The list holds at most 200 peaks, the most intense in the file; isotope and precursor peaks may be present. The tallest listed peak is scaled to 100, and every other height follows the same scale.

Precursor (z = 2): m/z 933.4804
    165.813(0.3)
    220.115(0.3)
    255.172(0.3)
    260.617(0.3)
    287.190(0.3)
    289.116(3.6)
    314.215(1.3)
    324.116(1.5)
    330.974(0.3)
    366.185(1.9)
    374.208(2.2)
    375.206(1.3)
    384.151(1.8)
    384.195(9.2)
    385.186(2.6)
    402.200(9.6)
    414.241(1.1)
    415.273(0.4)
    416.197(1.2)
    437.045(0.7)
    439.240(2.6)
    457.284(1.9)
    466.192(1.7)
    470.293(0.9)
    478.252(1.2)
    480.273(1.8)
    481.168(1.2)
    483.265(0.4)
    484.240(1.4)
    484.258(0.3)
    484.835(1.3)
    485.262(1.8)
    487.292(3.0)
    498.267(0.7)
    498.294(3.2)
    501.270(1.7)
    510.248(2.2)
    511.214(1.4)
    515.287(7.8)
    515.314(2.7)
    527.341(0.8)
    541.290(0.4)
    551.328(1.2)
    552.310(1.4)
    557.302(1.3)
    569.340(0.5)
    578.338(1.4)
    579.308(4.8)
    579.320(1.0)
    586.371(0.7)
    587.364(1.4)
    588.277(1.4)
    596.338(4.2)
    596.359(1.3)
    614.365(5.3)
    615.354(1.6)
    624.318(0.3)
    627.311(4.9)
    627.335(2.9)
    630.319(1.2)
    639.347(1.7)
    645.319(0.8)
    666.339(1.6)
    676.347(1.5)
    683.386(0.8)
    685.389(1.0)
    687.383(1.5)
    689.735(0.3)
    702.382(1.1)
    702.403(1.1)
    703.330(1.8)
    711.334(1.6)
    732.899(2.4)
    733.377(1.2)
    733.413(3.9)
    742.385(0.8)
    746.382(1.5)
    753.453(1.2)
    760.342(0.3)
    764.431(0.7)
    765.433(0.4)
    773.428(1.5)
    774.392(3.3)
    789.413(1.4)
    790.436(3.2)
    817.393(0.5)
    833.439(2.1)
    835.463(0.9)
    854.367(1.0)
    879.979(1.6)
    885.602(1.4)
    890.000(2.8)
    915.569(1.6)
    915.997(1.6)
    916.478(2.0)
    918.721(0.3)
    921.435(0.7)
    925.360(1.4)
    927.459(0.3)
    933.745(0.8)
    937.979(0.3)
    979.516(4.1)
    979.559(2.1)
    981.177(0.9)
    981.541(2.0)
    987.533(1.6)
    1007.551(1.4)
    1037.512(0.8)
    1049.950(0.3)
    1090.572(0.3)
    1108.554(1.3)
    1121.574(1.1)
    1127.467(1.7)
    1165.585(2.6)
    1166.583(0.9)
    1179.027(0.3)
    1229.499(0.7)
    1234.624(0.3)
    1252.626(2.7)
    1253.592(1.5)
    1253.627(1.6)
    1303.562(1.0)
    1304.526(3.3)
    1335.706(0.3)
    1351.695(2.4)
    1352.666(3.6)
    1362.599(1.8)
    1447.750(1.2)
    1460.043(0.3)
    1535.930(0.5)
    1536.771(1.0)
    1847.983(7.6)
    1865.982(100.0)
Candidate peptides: {"SNSILVSGESGAGKTETTK": "99%"}
Modified residues: none
Chemical formula: C76H132N22O32
Mass error: +4.5 ppm
Explained intensity: 24%
Cleavages seen: 11 of 18
Ions assigned: 289.116 -> b3, 374.208 -> a4, 384.195 -> b4-H2O, 402.200 -> b4, 478.252 -> y4, 487.292 -> a5, 498.267 -> b5-NH3, 515.287 -> b5, 579.308 -> y5, 596.338 -> b6-H2O, 614.365 -> b6, 676.347 -> y14++, 683.386 -> b7-H2O, 732.899 -> y15++, 764.431 -> y7, 765.433 -> y7 13C, 789.413 -> y16++, 835.463 -> y8, 979.516 -> y10, 1108.554 -> y11, 1165.585 -> y12, 1166.583 -> y12 13C, 1234.624 -> y13-H2O, 1252.626 -> y13, 1253.627 -> y13 13C, 1351.695 -> y14, 1447.750 -> y15-NH3

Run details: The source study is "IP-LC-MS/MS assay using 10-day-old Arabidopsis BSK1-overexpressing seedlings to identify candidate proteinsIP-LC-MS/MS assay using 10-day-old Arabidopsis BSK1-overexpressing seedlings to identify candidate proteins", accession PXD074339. Source organism: Arabidopsis thaliana. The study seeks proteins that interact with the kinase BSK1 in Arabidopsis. Sample conditions: material: seedlings; time: 10 days; extract: anti-GFP immunoprecipitation. The proteins had been digested by trypsin. Instrument: timsTOF Pro; fragmentation: CID.